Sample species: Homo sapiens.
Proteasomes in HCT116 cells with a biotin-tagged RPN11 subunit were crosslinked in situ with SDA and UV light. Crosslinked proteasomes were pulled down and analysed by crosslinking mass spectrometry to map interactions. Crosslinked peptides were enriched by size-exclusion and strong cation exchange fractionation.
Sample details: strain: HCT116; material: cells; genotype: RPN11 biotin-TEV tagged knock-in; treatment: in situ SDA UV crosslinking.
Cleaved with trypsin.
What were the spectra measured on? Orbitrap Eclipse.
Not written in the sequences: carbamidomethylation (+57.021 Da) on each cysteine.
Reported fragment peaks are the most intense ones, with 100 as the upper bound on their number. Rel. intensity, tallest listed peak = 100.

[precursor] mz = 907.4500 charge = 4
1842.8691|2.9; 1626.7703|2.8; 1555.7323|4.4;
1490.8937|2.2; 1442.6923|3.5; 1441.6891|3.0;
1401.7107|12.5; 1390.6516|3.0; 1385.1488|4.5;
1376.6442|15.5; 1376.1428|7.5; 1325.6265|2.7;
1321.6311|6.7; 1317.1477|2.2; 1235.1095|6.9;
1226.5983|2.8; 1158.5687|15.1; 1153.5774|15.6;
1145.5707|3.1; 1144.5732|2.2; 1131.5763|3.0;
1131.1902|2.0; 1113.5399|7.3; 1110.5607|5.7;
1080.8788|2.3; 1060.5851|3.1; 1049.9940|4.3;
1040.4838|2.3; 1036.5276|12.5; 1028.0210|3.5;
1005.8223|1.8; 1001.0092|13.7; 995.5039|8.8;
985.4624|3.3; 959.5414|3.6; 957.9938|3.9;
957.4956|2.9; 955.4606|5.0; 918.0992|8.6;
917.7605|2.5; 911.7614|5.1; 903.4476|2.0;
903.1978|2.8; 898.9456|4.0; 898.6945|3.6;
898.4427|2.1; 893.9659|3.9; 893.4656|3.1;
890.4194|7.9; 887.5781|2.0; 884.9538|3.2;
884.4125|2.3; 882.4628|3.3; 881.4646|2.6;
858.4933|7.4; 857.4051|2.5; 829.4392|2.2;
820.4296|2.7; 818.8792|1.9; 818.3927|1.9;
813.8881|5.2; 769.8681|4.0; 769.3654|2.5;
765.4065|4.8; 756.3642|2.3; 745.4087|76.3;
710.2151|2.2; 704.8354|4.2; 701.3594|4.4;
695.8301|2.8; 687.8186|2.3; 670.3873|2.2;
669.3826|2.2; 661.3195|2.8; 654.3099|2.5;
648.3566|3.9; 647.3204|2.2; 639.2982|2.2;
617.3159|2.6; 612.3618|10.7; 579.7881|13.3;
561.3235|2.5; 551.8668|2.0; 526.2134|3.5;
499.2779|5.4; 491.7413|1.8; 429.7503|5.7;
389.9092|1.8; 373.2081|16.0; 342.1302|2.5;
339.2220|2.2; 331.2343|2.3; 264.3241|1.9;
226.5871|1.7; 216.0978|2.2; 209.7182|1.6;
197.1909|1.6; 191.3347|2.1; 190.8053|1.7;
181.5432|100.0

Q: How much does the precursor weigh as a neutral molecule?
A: 3625.771 Da, found by subtracting 1.00728 from the m/z and multiplying the difference by 4.

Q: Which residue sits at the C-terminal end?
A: K, lysine.

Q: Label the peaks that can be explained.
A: 216.0978 int(SQ), 331.2343 y3, 342.1302 int(PED), 373.2081 y7 2+, 429.7503 y8 2+, 499.2779 b4, 561.3235 y5, 579.7881 b10 2+, 612.3618 b5, 648.3566 y6, 661.3195 b11 2+, 669.3826 b6, 695.8301 b12-H2O 2+, 701.3594 y13 2+, 704.8354 b12 2+, 745.4087 y7, 765.4065 y14 2+, 769.3654 b13-H2O 2+, 769.8681 b13-H2O 2+ 13C, 813.8881 b14 2+, 820.4296 y15-H2O 2+, 829.4392 y15 2+, 857.4051 b15 2+, 858.4933 y8, 881.4646 b8, 884.9538 y16-NH3 2+, 893.4656 y16 2+, 893.9659 y16 2+ 13C, 903.1978 precursor-NH3 4+, 903.4476 precursor-NH3 4+ 13C, 957.4956 y17 2+, 957.9938 y17 2+ 13C, 959.5414 y9, 985.4624 b17 2+, 995.5039 b9, 1001.0092 y18 2+, 1028.0210 y19-NH3 2+, 1036.5276 y19 2+, 1040.4838 b18-H2O 2+, 1060.5851 y10, 1113.5399 b19 2+, 1144.5732 y21-H2O 2+, 1153.5774 y21 2+, 1158.5687 b10, 1226.5983 b21 2+, 1235.1095 y22 2+, 1321.6311 b11, 1325.6265 b23-H2O 2+, 1376.1428 b24-H2O 2+, 1376.6442 b24-NH3 2+, 1385.1488 b24 2+, 1390.6516 b12-H2O, 1401.7107 y13, 1441.6891 b25 2+, 1555.7323 b13, 1626.7703 b14

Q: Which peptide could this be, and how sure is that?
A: RGWVLGPN(+0.98)NYYSFASQQQKPEDTTIPSTELAK (0.95)

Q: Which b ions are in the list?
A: b4, b5, b6, b8, b9, b10, b11, b12, b13, b14, b15, b17, b19, b21, b24 and b25.